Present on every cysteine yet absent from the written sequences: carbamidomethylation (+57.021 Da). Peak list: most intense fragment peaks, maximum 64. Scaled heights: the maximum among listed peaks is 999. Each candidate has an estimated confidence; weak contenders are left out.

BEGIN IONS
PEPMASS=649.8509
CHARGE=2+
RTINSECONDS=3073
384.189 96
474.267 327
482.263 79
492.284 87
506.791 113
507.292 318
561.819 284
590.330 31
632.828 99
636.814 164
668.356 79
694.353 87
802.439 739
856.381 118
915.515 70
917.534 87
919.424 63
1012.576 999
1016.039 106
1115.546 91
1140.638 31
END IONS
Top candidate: ASQPITNLALDR (good)
Modifications: none; Formula: C55H95N17O19; Calculated monoisotopic mass: 1297.6990 Da; Share of listed intensity explained: 68%; Backbone bonds with an ion: 5 of 11; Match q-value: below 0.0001; Measured neutral mass: 1297.687 Da
Peak labels: 384.189: b4, 474.267: y4, 506.791: y9++, 561.819: y10-H2O++, 694.353: b7-H2O, 802.439: y7, 915.515: y8, 1012.576: y9, 1140.638: y10

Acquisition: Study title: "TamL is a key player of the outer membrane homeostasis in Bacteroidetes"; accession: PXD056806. The material is from Flavobacterium johnsoniae. Sample conditions: medium: CYE medium. Cleavage enzyme: trypsin. The instrument in this experiment was timsTOF Pro.